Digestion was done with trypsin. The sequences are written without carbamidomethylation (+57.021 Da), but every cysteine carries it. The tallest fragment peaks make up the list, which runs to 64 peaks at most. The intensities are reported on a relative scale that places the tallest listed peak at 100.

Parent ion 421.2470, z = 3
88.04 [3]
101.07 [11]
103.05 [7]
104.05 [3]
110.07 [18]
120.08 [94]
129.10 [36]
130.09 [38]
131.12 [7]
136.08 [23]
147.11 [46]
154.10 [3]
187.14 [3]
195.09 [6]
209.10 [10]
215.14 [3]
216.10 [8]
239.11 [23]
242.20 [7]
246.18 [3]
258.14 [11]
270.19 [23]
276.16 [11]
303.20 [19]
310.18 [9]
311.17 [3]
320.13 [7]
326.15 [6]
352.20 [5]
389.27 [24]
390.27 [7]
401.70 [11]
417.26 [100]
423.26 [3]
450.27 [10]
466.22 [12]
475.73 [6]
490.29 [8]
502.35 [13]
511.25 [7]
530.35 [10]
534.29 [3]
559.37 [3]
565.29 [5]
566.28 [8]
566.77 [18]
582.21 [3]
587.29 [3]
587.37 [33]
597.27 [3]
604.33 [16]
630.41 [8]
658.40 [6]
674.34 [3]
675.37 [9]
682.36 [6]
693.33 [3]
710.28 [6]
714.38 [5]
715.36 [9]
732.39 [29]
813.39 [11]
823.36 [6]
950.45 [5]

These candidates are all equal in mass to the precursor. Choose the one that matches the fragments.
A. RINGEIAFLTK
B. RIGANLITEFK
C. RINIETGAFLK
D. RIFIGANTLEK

(D)
Matched ions (b and y): 2 for A, 2 for B, 2 for C and 10 for D.

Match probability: 99%
What each peak is:
| m/z | ion |
|---|---|
| 120.08 | Imm-F |
| 129.10 | y1-H2O |
| 130.09 | y1-NH3 |
| 147.11 | y1 |
| 187.14 | int(TL-CO) |
| 215.14 | int(TL) |
| 216.10 | int(NT) |
| 242.20 | a2 |
| 258.14 | y2-H2O |
| 270.19 | b2 |
| 276.16 | y2 |
| 417.26 | b3 |
| 490.29 | y4 |
| 502.35 | a4 |
| 530.35 | b4 |
| 604.33 | y5 |
| 630.41 | a6 |
| 658.40 | b6 |
| 675.37 | y6 |
| 714.38 | y7-H2O |
| 715.36 | y7-NH3 |
| 732.39 | y7 |
Probable second peptide in the scan: LQAHMMQLYK/3 at m/z 421.55, with y2 310.18, y3 423.26, y5 682.36, y6 813.39, y7 950.45